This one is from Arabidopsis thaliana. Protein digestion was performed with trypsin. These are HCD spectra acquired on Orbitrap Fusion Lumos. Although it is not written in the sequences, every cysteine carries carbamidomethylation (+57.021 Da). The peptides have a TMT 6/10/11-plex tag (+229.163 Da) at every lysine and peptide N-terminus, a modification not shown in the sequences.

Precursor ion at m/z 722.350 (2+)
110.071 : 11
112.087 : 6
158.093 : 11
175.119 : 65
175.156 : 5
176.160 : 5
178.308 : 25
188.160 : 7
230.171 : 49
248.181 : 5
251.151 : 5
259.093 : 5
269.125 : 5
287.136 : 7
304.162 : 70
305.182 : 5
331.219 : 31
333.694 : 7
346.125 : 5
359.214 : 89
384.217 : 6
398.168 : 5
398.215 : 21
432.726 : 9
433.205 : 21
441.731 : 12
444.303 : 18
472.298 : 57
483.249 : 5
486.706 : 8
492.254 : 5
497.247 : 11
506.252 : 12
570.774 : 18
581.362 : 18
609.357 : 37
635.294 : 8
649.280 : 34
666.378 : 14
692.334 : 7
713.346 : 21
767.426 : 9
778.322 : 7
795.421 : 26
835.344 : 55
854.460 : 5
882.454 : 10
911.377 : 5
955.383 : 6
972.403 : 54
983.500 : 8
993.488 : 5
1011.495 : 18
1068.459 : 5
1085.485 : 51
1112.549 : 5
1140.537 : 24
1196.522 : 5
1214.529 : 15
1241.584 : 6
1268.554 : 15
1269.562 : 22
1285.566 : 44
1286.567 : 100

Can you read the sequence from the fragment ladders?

The precursor sits at m/z 722.350 with charge 2+, so the neutral mass is 1442.685 Da.

From a start of water plus a proton (19.018), the y ions read from the C-terminal end:
y1 175.119: +156.101 = R
y2 304.162: +129.043 = E
y3 433.205: +129.043 = E
y5 649.280: +216.075 = a gap (could be D + T, or E + S, in either order)
y6 778.322: +129.042 = E
y7 835.344: +57.022 = G
y8 972.403: +137.059 = H
y9 1085.485: +113.082 = L/I
MH+ exceeds the last y ion by 358.21, corresponding to E with the terminal +229.16

b series, read from the N-terminus, starting from a proton (1.007):
b1 359.214: +358.207 = E with the terminal +229.16
b2 472.298: +113.084 = L/I
b3 609.357: +137.059 = H
b4 666.378: +57.021 = G
b5 795.421: +129.043 = E
b6 882.454: +87.033 = S
b7 1011.495: +129.041 = E
b8 1140.537: +129.042 = E
Interval from the last b ion to the full peptide (MH+ less H2O): 285.15 = a gap (could be E + R, or V + W, in either order)

The sequence assigned to this spectrum is ELHGESEEER, and its computed mass is 1442.684 Da. The steps do not tell L from I, so the letters chosen there are not shown by the ladders.

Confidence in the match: 99%
Identified fragments:
imm(H)	110.07
imm(R-NH3)	112.09
y1-NH3	158.09
y1	175.12
intact tag	230.17
internal LH	251.15
internal EE	259.09
y2-NH3	287.14
y2	304.16
a1	331.22
internal ESE	346.13
b1	359.21
b5++	398.22
b6-H2O++	432.73
y3	433.21
b6++	441.73
a2	444.30
b2	472.30
y8++	486.71
b7-H2O++	497.25
b7++	506.25
b8++	570.77
a3	581.36
b3	609.36
b9++	635.29
y5	649.28
b4	666.38
p-H2O++	713.35
a5	767.43
y6	778.32
b5	795.42
y7	835.34
a6	854.46
b6	882.45
y8-NH3	955.38
y8	972.40
a7	983.50
b7-H2O	993.49
b7	1011.50
y9-NH3	1068.46
y9	1085.49
a8	1112.55
b8	1140.54